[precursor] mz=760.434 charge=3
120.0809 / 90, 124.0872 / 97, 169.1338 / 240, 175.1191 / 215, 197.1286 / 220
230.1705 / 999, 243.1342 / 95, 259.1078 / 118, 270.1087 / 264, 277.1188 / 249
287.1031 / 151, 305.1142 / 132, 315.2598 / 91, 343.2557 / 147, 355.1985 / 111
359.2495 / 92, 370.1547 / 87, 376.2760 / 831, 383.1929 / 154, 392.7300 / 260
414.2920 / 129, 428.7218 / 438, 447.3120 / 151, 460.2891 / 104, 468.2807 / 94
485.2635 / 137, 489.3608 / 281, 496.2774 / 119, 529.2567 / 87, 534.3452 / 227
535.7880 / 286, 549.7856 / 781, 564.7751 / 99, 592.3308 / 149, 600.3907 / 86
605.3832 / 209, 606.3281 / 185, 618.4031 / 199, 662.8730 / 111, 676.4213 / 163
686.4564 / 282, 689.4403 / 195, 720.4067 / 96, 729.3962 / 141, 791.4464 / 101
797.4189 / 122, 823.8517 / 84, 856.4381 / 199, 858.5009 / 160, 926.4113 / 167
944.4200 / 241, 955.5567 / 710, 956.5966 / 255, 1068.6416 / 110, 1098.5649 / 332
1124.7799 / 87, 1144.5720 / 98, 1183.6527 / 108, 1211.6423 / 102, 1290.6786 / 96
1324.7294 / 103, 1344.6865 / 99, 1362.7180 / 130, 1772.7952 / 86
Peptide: [+229.1629]-ERPEDLELLPGDLLVVSR - very high, 99%
Modified residues: a TMT 6/10/11-plex tag on the N-terminus
Intensity explained: 47%
Bonds covered: 9 of 17
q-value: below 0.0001
Species: Mus musculus
Measured neutral mass: 2278.280 Da
Order not shown by the fragments: E1-D5, G11-D12, V15-S17
Peaks accounted for:
120.0809 / 90 <unassigned>, 124.0872 / 97 <unassigned>, 169.1338 / 240 <unassigned>, 175.1191 / 215 <y1>, 197.1286 / 220 <unassigned>
230.1705 / 999 <intact tag>, 243.1342 / 95 <unassigned>, 259.1078 / 118 <unassigned>, 270.1087 / 264 <internal-PGD>, 277.1188 / 249 <unassigned>
287.1031 / 151 <unassigned>, 305.1142 / 132 <unassigned>, 315.2598 / 91 <unassigned>, 343.2557 / 147 <unassigned>, 355.1985 / 111 <unassigned>
359.2495 / 92 <unassigned>, 370.1547 / 87 <unassigned>, 376.2760 / 831 <unassigned>, 383.1929 / 154 <internal-LPGD>, 392.7300 / 260 <y7-NH3²⁺>
414.2920 / 129 <unassigned>, 428.7218 / 438 <b5²⁺>, 447.3120 / 151 <unassigned>, 460.2891 / 104 <y4>, 468.2807 / 94 <unassigned>
485.2635 / 137 <b6²⁺>, 489.3608 / 281 <unassigned>, 496.2774 / 119 <internal-PGDLL>, 529.2567 / 87 <unassigned>, 534.3452 / 227 <unassigned>
535.7880 / 286 <unassigned>, 549.7856 / 781 <b7²⁺>, 564.7751 / 99 <unassigned>, 592.3308 / 149 <unassigned>, 600.3907 / 86 <unassigned>
605.3832 / 209 <unassigned>, 606.3281 / 185 <b8²⁺>, 618.4031 / 199 <unassigned>, 662.8730 / 111 <b9²⁺>, 676.4213 / 163 <unassigned>
686.4564 / 282 <y6>, 689.4403 / 195 <unassigned>, 720.4067 / 96 <unassigned>, 729.3962 / 141 <unassigned>, 791.4464 / 101 <unassigned>
797.4189 / 122 <b12²⁺>, 823.8517 / 84 <unassigned>, 856.4381 / 199 <b5>, 858.5009 / 160 <y8>, 926.4113 / 167 <unassigned>
944.4200 / 241 <unassigned>, 955.5567 / 710 <y9>, 956.5966 / 255 <unassigned>, 1068.6416 / 110 <y10>, 1098.5649 / 332 <b7>
1124.7799 / 87 <unassigned>, 1144.5720 / 98 <unassigned>, 1183.6527 / 108 <a8>, 1211.6423 / 102 <b8>, 1290.6786 / 96 <unassigned>
1324.7294 / 103 <b9>, 1344.6865 / 99 <unassigned>, 1362.7180 / 130 <unassigned>, 1772.7952 / 86 <unassigned>

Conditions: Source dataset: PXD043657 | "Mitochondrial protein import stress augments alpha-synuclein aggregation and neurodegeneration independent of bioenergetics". Organism of origin: Mus musculus. The sample: material: spinal cord, Triton X-100 insoluble fraction; extract: 0.5% Triton X-100 insoluble fraction. Digestion: trypsin. Measurements were performed with Orbitrap Fusion Lumos as the instrument.